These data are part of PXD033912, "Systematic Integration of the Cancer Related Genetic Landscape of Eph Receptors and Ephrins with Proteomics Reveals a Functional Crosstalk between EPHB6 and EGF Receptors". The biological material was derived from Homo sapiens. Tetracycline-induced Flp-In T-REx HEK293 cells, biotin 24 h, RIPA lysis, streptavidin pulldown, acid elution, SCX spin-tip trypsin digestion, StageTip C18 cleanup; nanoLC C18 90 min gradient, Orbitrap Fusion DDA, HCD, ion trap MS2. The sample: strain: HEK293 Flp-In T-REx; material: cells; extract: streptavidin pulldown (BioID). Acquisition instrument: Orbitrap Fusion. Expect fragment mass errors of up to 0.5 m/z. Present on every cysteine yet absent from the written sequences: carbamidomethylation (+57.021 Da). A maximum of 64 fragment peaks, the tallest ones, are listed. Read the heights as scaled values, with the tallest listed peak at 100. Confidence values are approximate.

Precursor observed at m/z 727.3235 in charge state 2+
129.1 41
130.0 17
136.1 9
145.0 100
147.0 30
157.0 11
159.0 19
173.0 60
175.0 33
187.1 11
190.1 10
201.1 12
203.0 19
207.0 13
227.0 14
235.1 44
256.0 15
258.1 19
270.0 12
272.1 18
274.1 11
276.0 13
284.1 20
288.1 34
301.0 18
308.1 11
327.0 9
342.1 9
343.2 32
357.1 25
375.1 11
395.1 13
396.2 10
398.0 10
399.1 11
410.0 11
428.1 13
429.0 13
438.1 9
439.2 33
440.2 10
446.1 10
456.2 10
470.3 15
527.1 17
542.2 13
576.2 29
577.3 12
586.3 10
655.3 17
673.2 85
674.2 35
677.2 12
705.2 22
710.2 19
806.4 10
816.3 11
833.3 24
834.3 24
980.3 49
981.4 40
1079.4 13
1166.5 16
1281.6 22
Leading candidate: TADSVFCPHYEK - very high, 99%
Modifications: only the fixed ones
Molecular formula: C64H92N16O21S
Theoretical neutral mass: 1452.6344 Da
Taxon: Homo sapiens
Measured neutral mass: 1452.632 Da
Stretches of unproven order: T1-A2
Interpreted peaks: 129.1 is y1-H2O, 136.1 is immonium Y, 145.0 is a2, 147.0 is y1, 173.0 is b2, 258.1 is y2-H2O, 270.0 is b3-H2O, 276.0 is y2, 288.1 is b3, 357.1 is b4-H2O, 375.1 is b4, 439.2 is y3, 440.2 is y3 iso1, 446.1 is a5, 456.2 is b5-H2O, 576.2 is y4, 577.3 is y4 iso1, 655.3 is y5-H2O, 673.2 is y5, 674.2 is y5 iso1, 816.3 is y6-NH3, 833.3 is y6, 980.3 is y7, 1079.4 is y8, 1166.5 is y9, 1281.6 is y10